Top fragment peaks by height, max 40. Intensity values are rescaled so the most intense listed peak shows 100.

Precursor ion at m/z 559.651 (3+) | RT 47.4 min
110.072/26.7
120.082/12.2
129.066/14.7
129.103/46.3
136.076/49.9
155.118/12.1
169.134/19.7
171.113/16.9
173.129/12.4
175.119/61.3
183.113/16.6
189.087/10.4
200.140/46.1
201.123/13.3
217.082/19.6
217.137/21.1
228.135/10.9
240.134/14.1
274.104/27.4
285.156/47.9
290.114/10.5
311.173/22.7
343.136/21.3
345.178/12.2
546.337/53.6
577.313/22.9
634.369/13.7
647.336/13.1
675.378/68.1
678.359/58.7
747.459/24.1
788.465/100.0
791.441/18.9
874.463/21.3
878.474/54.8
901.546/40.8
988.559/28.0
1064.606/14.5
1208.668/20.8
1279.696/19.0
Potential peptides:
- IGNIAGSYILEGSVKR (secure)
Formula: C74H125N21O23
Theoretical neutral mass: 1675.9257 Da
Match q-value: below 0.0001
Order not shown by the fragments: I1-G2, G6-S7, G12-K15
Assigned peaks: 129.07 (int AG), 136.08 (imm(Y)), 171.11 (b2), 175.12 (y1), 200.14 (int NI-CO), 228.14 (int NI), 274.10 (int EGS), 285.16 (b3), 546.34 (y5), 675.38 (y6), 788.47 (y7), 901.55 (y8), 1064.61 (y9), 1208.67 (y11), 1279.70 (y12)

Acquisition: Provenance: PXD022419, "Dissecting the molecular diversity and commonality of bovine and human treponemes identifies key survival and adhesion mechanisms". Recorded for this sample: material: cell pellet. For digestion, trypsin was used. The data come from Q Exactive.